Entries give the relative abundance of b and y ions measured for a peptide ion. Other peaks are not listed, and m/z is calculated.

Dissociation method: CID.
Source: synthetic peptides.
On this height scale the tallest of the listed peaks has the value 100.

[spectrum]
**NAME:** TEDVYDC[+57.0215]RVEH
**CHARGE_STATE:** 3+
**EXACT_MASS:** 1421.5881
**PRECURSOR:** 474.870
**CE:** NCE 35
mass/charge	I(rel)	ion
156.077	1	y1
231.098	11	b2
346.124	4	b3
350.663	20	y5^2+
408.177	2	y6^2+
445.193	3	b4
489.709	10	y7^2+
539.243	9	y8^2+
540.289	1	y4
596.756	100	y9^2+
661.278	8	y10^2+
723.283	3	b6

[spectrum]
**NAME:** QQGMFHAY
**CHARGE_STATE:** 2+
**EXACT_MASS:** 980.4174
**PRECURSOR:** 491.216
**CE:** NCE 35
mass/charge	I(rel)	ion
182.081	27	y1
253.118	7	y2
257.124	4	b2
363.157	2	y6^2+
365.160	2	b6^2+
390.177	17	y3
400.679	18	b7^2+
427.187	2	y7^2+
445.186	2	b4
537.246	100	y4
668.286	9	y5
725.308	36	y6
729.314	2	b6
800.351	17	b7
853.366	1	y7

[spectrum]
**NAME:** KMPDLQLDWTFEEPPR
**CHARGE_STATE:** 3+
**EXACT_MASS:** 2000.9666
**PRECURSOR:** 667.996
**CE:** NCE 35
mass/charge	I(rel)	ion
249.637	2	y4^2+
260.143	3	b2
272.172	2	y2
357.195	1	b3
369.224	59	y3
387.693	9	y6^2+
413.728	2	b7^2+
438.217	7	y7^2+
471.242	3	b8^2+
472.222	1	b4
498.267	31	y4
531.256	9	y8^2+
564.281	12	b9^2+
585.307	5	b5
588.770	3	y9^2+
614.805	28	b10^2+
627.310	41	y5
645.312	5	y10^2+
688.339	19	b11^2+
709.341	2	y11^2+
713.365	6	b6
752.861	33	b12^2+
765.883	2	y12^2+
774.378	38	y6
817.382	100	b13^2+
826.449	4	b7
865.908	2	b14^2+
871.923	10	y14^2+
875.426	14	y7
914.435	2	b15^2+
937.443	2	y15^2+
941.476	8	b8
1061.505	3	y8
1127.555	7	b9
1176.532	2	y9
1228.603	7	b10
1375.672	2	b11

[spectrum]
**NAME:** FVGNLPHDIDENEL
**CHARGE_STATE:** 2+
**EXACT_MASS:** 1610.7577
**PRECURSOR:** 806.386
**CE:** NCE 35
mass/charge	I(rel)	ion
247.144	3	b2
261.145	2	y2
304.166	2	b3
375.187	6	y3
383.206	2	b7^2+
418.208	5	b4
440.719	1	b8^2+
497.261	1	b9^2+
504.230	4	y4
531.293	16	b5
541.243	1	y9^2+
554.775	2	b10^2+
597.786	2	y10^2+
619.257	11	y5
628.345	4	b6
654.807	1	y11^2+
676.318	14	b12^2+
683.318	27	y12^2+
732.341	100	y6
740.839	82	b13^2+
765.404	10	b7
847.368	2	y7
880.431	6	b8
984.427	4	y8
993.515	31	b9
1081.480	56	y9
1108.542	18	b10
1194.564	9	y10
1237.585	23	b11
1308.607	3	y11
1351.628	12	b12
1365.628	16	y12
1464.697	2	y13

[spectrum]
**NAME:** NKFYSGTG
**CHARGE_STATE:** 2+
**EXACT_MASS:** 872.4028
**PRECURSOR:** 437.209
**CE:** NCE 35
mass/charge	I(rel)	ion
177.087	8	y2
234.108	7	y3
243.145	40	b2
277.142	4	b4^2+
321.140	37	y4
380.187	4	y7^2+
390.214	61	b3
399.693	100	b7^2+
484.204	18	y5
553.277	78	b4
631.272	93	y6
640.309	16	b5
697.330	19	b6
759.367	5	y7
798.378	3	b7